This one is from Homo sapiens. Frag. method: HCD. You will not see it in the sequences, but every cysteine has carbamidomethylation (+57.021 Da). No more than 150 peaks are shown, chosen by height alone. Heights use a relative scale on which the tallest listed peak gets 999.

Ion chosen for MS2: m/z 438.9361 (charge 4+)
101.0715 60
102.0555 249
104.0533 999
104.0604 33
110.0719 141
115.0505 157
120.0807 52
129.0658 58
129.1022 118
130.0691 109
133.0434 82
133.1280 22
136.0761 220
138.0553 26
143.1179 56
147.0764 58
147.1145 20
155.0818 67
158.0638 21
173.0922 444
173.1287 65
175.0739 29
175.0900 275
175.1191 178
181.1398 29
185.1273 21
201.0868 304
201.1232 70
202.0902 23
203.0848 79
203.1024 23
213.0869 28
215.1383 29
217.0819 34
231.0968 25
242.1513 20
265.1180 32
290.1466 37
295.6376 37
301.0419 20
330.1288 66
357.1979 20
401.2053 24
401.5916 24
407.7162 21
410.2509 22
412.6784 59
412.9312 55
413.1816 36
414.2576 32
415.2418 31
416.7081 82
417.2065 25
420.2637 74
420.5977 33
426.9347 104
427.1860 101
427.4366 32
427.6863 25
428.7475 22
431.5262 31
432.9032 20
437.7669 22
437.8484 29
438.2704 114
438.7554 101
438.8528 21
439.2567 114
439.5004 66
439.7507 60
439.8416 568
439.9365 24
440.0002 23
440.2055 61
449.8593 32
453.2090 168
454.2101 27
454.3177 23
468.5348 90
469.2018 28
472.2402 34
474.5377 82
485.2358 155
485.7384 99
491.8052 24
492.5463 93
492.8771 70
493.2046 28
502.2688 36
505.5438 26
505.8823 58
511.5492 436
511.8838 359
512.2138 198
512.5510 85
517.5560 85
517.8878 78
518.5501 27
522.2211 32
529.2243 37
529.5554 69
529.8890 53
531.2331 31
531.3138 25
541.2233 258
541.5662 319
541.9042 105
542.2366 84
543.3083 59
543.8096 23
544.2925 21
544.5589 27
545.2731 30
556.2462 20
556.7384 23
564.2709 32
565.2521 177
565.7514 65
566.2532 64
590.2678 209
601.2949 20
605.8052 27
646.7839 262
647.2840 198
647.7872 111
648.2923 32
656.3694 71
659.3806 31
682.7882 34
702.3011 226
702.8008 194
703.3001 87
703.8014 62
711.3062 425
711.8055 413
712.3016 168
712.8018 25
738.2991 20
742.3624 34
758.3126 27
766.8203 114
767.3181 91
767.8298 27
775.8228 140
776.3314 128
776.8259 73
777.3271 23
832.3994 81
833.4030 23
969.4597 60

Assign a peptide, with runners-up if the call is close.
* MAEEYCHKHYDRN: firm

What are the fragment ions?
102.0555 -> immonium E, 104.0533 -> immonium M, 110.0719 -> immonium H, 115.0505 -> y1-H2O, 133.0434 -> immonium C(cam), 136.0761 -> immonium Y, 173.0922 -> int. AE-CO, 175.0900 -> a2, 201.0868 -> int. AE, 202.0902 -> int. AE 13C, 203.0848 -> b2, 330.1288 -> int. AEE, 416.7081 -> y6²⁺, 417.2065 -> y6²⁺ 13C, 431.5262 -> y9³⁺, 474.5377 -> y10³⁺, 485.2358 -> y7²⁺, 485.7384 -> y7²⁺ 13C, 517.5560 -> y11³⁺, 517.8878 -> y11³⁺ 13C, 541.2233 -> y12³⁺, 556.2462 -> y8-H2O²⁺, 556.7384 -> y8-NH3²⁺, 565.2521 -> y8²⁺, 565.7514 -> y8²⁺ 13C, 566.2532 -> y8²⁺ 13C2, 646.7839 -> y9²⁺, 647.2840 -> y9²⁺ 13C, 647.7872 -> y9²⁺ 13C2, 648.2923 -> y9²⁺ 13C3, 702.3011 -> y10-H2O²⁺, 702.8008 -> y10-H2O²⁺ 13C, 703.3001 -> y10-H2O²⁺ 13C2, 703.8014 -> y10-H2O²⁺ 13C3, 711.3062 -> y10²⁺, 711.8055 -> y10²⁺ 13C, 712.3016 -> y10²⁺ 13C2, 712.8018 -> y10²⁺ 13C3, 766.8203 -> y11-H2O²⁺, 767.3181 -> y11-H2O²⁺ 13C, 775.8228 -> y11²⁺, 776.3314 -> y11²⁺ 13C, 776.8259 -> y11²⁺ 13C2, 777.3271 -> y11²⁺ 13C3, 832.3994 -> y6, 833.4030 -> y6 13C, 969.4597 -> y7

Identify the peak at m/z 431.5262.
That peak, m/z 431.5262, is y9³⁺: the last 9 residues (YCHKHYDRN), charge 3+.

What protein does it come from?
Vam6/Vps39-like protein (VPS39, Q96JC1), residues 718 to 730.